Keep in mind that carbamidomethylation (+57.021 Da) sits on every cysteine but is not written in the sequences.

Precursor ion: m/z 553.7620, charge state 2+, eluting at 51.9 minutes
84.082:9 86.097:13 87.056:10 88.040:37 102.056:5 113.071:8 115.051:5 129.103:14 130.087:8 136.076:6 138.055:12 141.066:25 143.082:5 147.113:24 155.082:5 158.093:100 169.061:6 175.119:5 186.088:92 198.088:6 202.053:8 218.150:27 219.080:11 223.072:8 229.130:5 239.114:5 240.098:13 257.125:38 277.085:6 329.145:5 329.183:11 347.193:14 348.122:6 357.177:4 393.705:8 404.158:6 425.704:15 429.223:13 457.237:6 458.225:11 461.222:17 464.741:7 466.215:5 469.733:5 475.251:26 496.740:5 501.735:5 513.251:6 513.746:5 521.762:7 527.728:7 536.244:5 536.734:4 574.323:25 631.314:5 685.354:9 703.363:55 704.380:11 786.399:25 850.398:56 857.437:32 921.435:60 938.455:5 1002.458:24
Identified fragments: 147.113 [y1 +K], 218.150 [y2 +A], 347.193 [y3 +E], 475.251 [y4 +Q], 574.323 [y5 +V], 703.363 [y6 +E], 850.398 [y7 +M[Oxidation]], 425.704 [y7²⁺], 921.435 [y8 +A], 461.222 [y8²⁺], 496.740 [y9²⁺ +A], 186.088 [b2 +NA], 257.125 [b3 +A], 404.158 [b4 +M[Oxidation]], 129.103 [y1-H2O], 130.087 [y1-NH3], 329.183 [y3-H2O], 457.237 [y4-H2O], 458.225 [y4-NH3], 685.354 [y6-H2O], 786.399 [y7-CH4SO], 393.705 [y7-CH4SO²⁺], 857.437 [y8-CH4SO], 429.223 [y8-CH4SO²⁺], 464.741 [y9-CH4SO²⁺], 169.061 [b2-NH3], 239.114 [b3-H2O], 240.098 [b3-NH3], 87.056 [a1], 158.093 [a2], 229.130 [a3], 521.762 [prec-CH4SO²⁺], 143.082 [int(AA)], 219.080 [int(AM[Oxidation])], 277.085 [int(M[Oxidation]E)], 329.145 [int(QEA)], 348.122 [int(AM[Oxidation]E)], 357.177 [int(EVQ)], 84.082 [immonium K-NH3], 102.056 [immonium E]
Call: NAAM[Oxidation]EVQEAK (confidence 99%)
PTMs: oxidation on M4 | Molecular formula: C44H75N13O18S | Share of listed intensity explained: 78% | Protein match: Protein SDA1 (SDA1, P53313) | Protein positions: 505-514 | Organism: Saccharomyces cerevisiae

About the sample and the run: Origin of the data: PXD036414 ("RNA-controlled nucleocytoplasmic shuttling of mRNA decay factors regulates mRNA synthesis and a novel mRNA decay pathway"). The sample was sourced from Saccharomyces cerevisiae. Experimental condition: treatment: anti-FLAG pull-down (bait Xrn1-FLAG); extract: SDS-PAGE in-gel tryptic digest. Protein cleavage by trypsin. Precursors were fragmented using HCD; instrument: Q Exactive.